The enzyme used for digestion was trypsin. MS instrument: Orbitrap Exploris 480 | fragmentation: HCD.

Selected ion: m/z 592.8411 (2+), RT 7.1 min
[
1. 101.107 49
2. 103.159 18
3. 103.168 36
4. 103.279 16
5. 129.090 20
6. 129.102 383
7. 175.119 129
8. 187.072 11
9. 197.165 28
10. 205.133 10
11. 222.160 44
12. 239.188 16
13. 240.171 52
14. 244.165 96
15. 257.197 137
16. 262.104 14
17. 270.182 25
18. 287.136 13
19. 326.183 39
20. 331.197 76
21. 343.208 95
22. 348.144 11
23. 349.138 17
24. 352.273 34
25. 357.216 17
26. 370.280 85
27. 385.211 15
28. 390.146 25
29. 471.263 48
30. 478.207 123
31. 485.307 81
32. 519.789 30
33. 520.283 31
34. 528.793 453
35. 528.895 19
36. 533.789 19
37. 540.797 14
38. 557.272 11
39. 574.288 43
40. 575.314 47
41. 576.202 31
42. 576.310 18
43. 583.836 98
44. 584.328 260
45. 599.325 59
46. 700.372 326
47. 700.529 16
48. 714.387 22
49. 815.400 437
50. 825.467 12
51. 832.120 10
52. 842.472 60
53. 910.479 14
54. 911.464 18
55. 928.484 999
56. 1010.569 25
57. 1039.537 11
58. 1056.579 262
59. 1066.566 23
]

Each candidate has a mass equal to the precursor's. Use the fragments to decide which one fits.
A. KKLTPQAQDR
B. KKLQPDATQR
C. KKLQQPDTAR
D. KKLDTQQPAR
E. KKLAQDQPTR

(D)

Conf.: 99%
Peaks accounted for:
101.107 → a1
175.119 → y1
239.188 → b2-H2O
240.171 → b2-NH3
257.197 → b2
326.183 → y3-NH3
343.208 → y3
352.273 → b3-H2O
357.216 → KLD internal
370.280 → b3
471.263 → y4
485.307 → b4
519.789 → y9-H2O(2+)
520.283 → y9-NH3(2+)
528.793 → y9(2+)
583.836 → precursor-H2O(2+)
584.328 → precursor-NH3(2+)
599.325 → y5
700.372 → y6
815.400 → y7
842.472 → b7
910.479 → y8-H2O
911.464 → y8-NH3
928.484 → y8
1010.569 → b9
1056.579 → y9